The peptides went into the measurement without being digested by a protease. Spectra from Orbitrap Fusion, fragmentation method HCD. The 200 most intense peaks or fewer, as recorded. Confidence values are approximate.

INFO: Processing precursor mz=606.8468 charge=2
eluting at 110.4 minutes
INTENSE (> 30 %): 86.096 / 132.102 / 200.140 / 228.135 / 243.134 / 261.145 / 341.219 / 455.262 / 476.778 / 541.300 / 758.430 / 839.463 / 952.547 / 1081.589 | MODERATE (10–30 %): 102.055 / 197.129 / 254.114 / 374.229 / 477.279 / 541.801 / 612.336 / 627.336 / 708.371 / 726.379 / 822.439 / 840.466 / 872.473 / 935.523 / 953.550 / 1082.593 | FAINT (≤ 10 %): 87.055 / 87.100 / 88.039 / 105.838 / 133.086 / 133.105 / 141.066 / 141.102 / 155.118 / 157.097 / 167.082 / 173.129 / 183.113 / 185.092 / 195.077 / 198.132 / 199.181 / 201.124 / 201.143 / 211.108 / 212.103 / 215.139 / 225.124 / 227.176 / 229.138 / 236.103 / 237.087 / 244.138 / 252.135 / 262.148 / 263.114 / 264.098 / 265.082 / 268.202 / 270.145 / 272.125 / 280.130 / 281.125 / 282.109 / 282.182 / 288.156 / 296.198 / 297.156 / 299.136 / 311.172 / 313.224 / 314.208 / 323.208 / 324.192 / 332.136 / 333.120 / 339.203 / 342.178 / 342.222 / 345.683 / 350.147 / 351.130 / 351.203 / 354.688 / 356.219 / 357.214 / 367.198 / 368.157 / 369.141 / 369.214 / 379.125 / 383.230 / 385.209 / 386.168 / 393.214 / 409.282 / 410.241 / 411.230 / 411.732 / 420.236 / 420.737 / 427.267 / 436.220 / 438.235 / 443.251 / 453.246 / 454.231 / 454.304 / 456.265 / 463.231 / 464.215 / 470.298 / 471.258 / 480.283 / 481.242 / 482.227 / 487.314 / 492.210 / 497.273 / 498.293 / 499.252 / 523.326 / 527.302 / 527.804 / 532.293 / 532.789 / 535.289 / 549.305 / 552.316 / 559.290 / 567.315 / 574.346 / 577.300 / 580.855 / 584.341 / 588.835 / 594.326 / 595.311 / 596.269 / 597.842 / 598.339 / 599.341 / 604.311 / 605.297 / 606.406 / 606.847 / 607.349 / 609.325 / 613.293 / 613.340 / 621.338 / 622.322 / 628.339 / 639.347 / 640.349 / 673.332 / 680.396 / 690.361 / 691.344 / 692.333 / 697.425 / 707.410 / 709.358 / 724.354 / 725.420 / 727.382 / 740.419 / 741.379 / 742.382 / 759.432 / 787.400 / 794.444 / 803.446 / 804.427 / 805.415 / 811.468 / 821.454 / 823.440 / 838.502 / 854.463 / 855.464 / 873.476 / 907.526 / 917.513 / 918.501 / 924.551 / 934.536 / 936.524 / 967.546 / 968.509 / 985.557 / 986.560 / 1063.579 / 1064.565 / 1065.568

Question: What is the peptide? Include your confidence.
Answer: NLINPSSLLEL
Match confidence: 99%

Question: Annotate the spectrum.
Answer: 132.10: y1, 261.15: y2, 374.23: y3, 487.31: y4, 574.35: y5, 758.43: y7, 872.47: y8, 985.56: y9, 228.14: b2, 341.22: b3, 455.26: b4, 552.32: b5, 639.35: b6, 726.38: b7, 839.46: b8, 952.55: b9, 1081.59: b10, 243.13: y2-H2O, 356.22: y3-H2O, 740.42: y7-H2O, 854.46: y8-H2O, 967.55: y9-H2O, 211.11: b2-NH3, 323.21: b3-H2O, 324.19: b3-NH3, 438.24: b4-NH3, 535.29: b5-NH3, 621.34: b6-H2O, 622.32: b6-NH3, 708.37: b7-H2O, 709.36: b7-NH3, 821.45: b8-H2O, 822.44: b8-NH3, 934.54: b9-H2O, 935.52: b9-NH3, 1063.58: b10-H2O, 1064.57: b10-NH3, 87.06: a1, 200.14: a2, 313.22: a3, 427.27: a4, 811.47: a8, 924.55: a9, 597.84: prec-H2O 2+, 606.85: prec 2+, 157.10: int(PS-CO), 167.08: int(PS-H2O), 173.13: int(SL-CO), 183.11: int(SL-H2O), 185.09: int(PS), 199.18: int(LI-CO), 201.12: int(SL), 212.10: int(NP), 227.18: int(LI), 254.11: int(PSS-H2O), 270.15: int(SSL-H2O), 272.13: int(PSS), 281.13: int(NPS-H2O), 288.16: int(SSL), 296.20: int(SLL-H2O), 299.14: int(NPS), 314.21: int(SLL), 385.21: int(PSSL), 386.17: int(NPSS), 443.25: int(SLLE), 498.29: int(PSSLL), 627.34: int(PSSLLE), 86.10: imm. L/I, 102.06: imm. E, 87.10: imm. L/I 13C, 133.11: y1 13C, 201.14: a2 13C, 229.14: b2 13C, 244.14: y2-H2O 13C, 262.15: y2 13C, 342.22: b3 13C, 456.27: b4 13C, 598.34: prec-H2O 2+ 13C, 607.35: prec 2+ 13C, 628.34: int(PSSLLE) 13C, 640.35: b6 13C, 727.38: b7 13C, 759.43: y7 13C, 823.44: b8-NH3 13C, 840.47: b8 13C, 855.46: y8-H2O 13C, 873.48: y8 13C, 936.52: b9-NH3 13C, 953.55: b9 13C, 986.56: y9 13C, 1065.57: b10-NH3 13C, 1082.59: b10 13C

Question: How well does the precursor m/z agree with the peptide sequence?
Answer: Calculation gives m/z 606.8454, hence an error of +2.4 ppm.

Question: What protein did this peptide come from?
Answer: Protein SDA1 homolog (SDAD1, Q9NVU7), residues 111 to 121.

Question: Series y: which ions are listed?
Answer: y1, y2, y3, y4, y5, y7, y8 and y9.

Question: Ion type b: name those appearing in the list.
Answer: b2, b3, b4, b5, b6, b7, b8, b9 and b10.